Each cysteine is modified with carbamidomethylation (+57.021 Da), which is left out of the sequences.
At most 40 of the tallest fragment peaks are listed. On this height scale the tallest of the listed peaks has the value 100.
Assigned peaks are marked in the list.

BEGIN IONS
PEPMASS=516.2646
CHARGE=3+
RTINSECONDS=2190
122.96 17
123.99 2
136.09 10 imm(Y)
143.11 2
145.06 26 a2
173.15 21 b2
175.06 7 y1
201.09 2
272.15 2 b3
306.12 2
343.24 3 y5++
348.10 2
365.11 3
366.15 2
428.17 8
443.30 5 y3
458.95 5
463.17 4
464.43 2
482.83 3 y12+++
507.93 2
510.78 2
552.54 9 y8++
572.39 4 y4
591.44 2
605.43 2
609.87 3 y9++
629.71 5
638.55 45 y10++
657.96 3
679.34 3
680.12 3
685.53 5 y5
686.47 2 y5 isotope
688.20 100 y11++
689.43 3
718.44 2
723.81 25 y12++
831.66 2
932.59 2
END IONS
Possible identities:
1. TAVGDRYVLEHMR - 0.99
Mods: none | Elemental formula: C66H107N21O20S | Precursor error: -0.1 ppm | Share of listed intensity explained: 77% | Backbone bonds with an ion: 9 of 12 | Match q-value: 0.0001 | Source protein: Phosphoglucosamine mutase (glmM, A9W9G7) | Residues: 305-317 | Residues the ladder does not order: R6-V8, H11-M12

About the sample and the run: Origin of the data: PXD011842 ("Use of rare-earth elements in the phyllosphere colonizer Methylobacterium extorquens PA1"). The sample material stems from Methylorubrum extorquens PA1. Digestion enzyme: trypsin. For these measurements the instrument was Orbitrap Fusion and fragmentation was done by HCD. Fragments were measured at unit resolution, so match them within 0.5 m/z.